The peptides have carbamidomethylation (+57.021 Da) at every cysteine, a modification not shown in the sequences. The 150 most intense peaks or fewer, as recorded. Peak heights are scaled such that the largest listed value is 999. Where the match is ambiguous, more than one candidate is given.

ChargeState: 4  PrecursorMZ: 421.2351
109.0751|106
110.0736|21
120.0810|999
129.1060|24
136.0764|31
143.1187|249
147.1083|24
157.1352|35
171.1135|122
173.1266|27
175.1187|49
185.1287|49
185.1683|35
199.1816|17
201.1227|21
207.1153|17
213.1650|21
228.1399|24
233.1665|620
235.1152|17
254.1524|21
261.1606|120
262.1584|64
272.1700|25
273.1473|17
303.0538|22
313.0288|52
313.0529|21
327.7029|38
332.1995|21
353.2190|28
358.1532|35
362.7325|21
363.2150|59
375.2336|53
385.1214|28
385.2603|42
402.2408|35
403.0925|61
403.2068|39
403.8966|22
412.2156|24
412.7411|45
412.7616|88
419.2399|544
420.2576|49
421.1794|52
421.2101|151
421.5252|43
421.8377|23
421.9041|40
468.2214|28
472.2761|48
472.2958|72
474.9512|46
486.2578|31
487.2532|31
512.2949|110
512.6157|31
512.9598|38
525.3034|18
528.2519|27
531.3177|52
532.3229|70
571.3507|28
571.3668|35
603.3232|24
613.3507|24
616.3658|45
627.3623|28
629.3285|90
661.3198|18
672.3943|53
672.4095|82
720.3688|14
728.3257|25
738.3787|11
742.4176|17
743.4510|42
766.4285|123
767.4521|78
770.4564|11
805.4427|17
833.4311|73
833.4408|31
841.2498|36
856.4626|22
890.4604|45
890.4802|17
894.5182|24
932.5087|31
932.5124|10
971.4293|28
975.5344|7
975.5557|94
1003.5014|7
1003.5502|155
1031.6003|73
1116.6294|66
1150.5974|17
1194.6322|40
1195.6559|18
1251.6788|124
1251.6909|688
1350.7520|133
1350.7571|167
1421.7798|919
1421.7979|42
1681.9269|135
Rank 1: FLAVGYHKPHIPFR
Confidence in the match: very high
Also possible: none
Calculated mass: 1680.9253 Da; Precursor mass error: -8.3 ppm; Cleavages seen: 11 of 13; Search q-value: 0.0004
Interpreted peaks:
  110.0736 H immonium
  120.0810 F immonium
  136.0764 Y immonium
  143.1187 internal AV-CO
  157.1352 internal LA-CO
  171.1135 internal AV
  175.1187 y1
  185.1287 internal LA
  233.1665 a2
  261.1606 b2
  332.1995 b3
  358.1532 internal GYH
  363.2150 internal HKP
  419.2399 y3
  512.2949 y13+++
  532.3229 y4
  766.4285 y6
  894.5182 y7
  1031.6003 y8
  1150.5974 b10
  1194.6322 y9
  1251.6788 y10
  1350.7520 y11
  1421.7798 y12
  1681.9269 prec

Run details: Organisms in this study: Pan troglodytes and Pongo pygmaeus. Sample conditions: material: seminal plasma. The peptides come from proteins digested with trypsin. Analysis was carried out on Orbitrap Fusion.